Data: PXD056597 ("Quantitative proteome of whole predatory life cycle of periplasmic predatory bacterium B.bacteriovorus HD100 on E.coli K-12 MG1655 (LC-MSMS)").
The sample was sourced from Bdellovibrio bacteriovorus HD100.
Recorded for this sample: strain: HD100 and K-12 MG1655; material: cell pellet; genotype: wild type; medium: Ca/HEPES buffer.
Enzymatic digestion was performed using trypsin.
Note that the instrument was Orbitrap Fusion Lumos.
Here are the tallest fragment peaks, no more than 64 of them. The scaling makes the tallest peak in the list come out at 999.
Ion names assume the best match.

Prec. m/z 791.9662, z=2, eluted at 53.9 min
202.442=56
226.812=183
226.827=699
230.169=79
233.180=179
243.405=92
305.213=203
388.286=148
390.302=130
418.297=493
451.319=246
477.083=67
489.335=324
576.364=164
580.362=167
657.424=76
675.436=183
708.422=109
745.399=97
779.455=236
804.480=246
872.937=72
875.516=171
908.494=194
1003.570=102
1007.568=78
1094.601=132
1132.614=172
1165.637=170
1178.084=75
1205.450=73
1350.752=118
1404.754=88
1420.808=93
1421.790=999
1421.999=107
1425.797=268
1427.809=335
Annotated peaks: 451.319 [y1 +K[TMTpro]]; 580.362 [y2 +E]; 708.422 [y3 +Q]; 779.455 [y4 +A]; 908.494 [y5 +E]; 1007.568 [y6 +V]; 1094.601 [y7 +S]; 1165.637 [y8 +A]; 418.297 [b1 +[TMTpro]-I]; 489.335 [b2 +A]; 576.364 [b3 +S]; 675.436 [b4 +V]; 804.480 [b5 +E]; 875.516 [b6 +A]; 1003.570 [b7 +Q]; 1132.614 [b8 +E]; 657.424 [b4-H2O]; 390.302 [a1]; 305.213 [intact tag]
Potential peptides:
#1 [TMTpro]-IASVEAQEK[TMTpro] | high, 99%
PTMs: a TMTpro tag on the N-terminus and a TMTpro tag on K9
Chemical formula: C57[13C]14H121N13[15N]4O22
Monoisotopic mass: 1581.9223 Da
Intensity explained: 48%
Cleavages seen: 8 of 8
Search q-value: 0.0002
Protein match: FecR protein domain-containing protein (Bd2101, Q6MLB3)
Organism: Bdellovibrio bacteriovorus